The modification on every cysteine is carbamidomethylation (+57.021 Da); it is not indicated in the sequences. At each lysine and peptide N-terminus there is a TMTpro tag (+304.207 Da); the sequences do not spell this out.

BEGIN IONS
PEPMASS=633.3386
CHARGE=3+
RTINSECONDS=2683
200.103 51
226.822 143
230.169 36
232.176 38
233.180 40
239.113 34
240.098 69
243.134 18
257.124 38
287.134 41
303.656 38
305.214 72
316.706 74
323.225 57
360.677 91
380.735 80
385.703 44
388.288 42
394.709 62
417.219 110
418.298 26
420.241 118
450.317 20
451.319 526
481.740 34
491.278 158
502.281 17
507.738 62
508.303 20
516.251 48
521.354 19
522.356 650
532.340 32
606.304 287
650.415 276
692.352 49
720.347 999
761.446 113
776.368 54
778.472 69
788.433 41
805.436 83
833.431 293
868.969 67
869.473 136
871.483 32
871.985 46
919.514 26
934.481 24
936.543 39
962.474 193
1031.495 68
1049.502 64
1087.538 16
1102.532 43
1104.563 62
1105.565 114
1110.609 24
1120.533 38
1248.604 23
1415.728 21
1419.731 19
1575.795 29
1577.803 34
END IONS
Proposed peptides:
  DADNLESAQQAK	99%
Molecular formula: C67[13C]14H134N18[15N]4O29 | Calculated monoisotopic mass: 1897.0038 Da | Error: -5.2 ppm | Bonds covered: 11 of 11 | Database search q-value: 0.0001 | Precursor neutral mass: 1896.994 Da | Order not shown by the fragments: none
Fragment ions:
int(AQ): 200.103
int(LE): 243.134
int(QQ): 257.124
int(SAQ): 287.134
whole tag: 305.214
b1: 420.241
y1: 451.319
b2: 491.278
y2: 522.356
b3: 606.304
y3: 650.415
a4: 692.352
b4: 720.347
y4-NH3: 761.446
y4: 778.472
a5: 805.436
b5: 833.431
y6-NH3: 919.514
a6: 934.481
y6: 936.543
b6: 962.474
b7-H2O: 1031.495
b7: 1049.502
b8-H2O: 1102.532
b8: 1120.533
b9: 1248.604

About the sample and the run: Peptides were generated by digestion with trypsin. Instrument: Orbitrap Fusion Lumos.